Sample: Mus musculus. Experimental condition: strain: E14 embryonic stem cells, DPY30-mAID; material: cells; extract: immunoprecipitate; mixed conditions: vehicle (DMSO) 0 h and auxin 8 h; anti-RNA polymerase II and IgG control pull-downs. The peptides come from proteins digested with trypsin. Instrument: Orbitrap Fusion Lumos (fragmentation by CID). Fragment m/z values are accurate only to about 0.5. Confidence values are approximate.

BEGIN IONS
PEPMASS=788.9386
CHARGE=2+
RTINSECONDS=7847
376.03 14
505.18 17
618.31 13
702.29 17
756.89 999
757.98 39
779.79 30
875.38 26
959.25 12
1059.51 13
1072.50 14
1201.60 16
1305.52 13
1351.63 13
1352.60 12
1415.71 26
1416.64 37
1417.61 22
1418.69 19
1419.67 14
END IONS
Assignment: (+304.21)-AEIQELAM(+15.99)VPR
Confidence: high
Formula: C62[13C]7H118N16[15N]2O21S | Calculated mass: 1575.8615 Da | Explained intensity: 8% | Source protein: DNA-directed RNA polymerase II subunit RPB1 (Polr2a, P08775) | Organism: Mus musculus | Precursor neutral mass: 1575.863 Da
Assigned peaks: 505.18 is b2; 618.31 is b3; 875.38 is b5; 1059.51 is b7; 1305.52 is b9; 779.79 is prec-H2O²⁺